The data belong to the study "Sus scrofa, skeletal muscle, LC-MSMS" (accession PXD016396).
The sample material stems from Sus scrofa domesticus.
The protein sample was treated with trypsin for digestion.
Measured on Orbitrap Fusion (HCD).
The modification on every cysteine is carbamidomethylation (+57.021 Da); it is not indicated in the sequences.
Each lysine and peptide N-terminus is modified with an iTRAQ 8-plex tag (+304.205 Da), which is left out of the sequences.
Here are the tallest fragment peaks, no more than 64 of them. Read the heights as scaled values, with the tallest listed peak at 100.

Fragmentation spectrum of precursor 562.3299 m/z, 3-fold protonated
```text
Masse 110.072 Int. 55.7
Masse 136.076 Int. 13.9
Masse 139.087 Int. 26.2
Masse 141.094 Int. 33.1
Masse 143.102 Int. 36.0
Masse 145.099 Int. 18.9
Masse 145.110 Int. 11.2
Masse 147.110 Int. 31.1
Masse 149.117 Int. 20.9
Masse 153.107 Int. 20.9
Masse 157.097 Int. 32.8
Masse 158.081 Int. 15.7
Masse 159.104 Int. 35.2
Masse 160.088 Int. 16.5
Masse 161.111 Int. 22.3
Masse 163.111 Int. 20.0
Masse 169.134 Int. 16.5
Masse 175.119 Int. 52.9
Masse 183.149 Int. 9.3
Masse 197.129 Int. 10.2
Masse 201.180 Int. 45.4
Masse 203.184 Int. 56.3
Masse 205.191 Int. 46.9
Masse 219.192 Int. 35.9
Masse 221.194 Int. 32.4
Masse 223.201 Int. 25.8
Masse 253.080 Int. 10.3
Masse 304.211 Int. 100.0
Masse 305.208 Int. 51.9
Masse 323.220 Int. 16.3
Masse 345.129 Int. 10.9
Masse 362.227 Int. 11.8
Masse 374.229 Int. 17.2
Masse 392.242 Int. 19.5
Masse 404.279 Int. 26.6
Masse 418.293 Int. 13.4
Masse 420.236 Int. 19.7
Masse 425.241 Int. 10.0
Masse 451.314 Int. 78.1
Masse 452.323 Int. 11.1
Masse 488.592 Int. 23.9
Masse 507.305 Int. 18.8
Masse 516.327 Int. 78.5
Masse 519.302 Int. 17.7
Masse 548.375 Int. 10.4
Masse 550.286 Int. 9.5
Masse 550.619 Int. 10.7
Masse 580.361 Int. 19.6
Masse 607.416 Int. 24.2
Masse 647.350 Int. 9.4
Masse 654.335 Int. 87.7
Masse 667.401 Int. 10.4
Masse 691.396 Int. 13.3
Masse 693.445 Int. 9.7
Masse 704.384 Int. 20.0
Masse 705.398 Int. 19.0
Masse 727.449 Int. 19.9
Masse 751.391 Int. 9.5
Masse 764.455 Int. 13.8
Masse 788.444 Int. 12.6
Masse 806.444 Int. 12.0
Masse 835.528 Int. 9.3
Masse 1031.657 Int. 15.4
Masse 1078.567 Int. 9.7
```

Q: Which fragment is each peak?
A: 175.119 = y1, 304.211 = y2++, 392.242 = b1, 516.327 = y6++, 607.416 = y2, 654.335 = b3, 751.391 = b4, 835.528 = y4, 1031.657 = y6, 1078.567 = b7

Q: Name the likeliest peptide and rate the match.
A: SFDPVLDKR
Match confidence: 0.99

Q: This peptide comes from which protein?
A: Ubiquinone biosynthesis O-methyltransferase, mitochondrial (COQ3, A0A8D1H6H0), residues 226 to 234; the same sequence is also encoded elsewhere (other genes: 2).

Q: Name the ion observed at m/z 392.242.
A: The ion b1 gives the peak at m/z 392.242; it corresponds to the first residue (S), charge 1+.

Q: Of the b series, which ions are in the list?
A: b1, b3, b4 and b7.

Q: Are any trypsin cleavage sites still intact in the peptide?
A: Missed cleavages: 1; C-terminal to K8.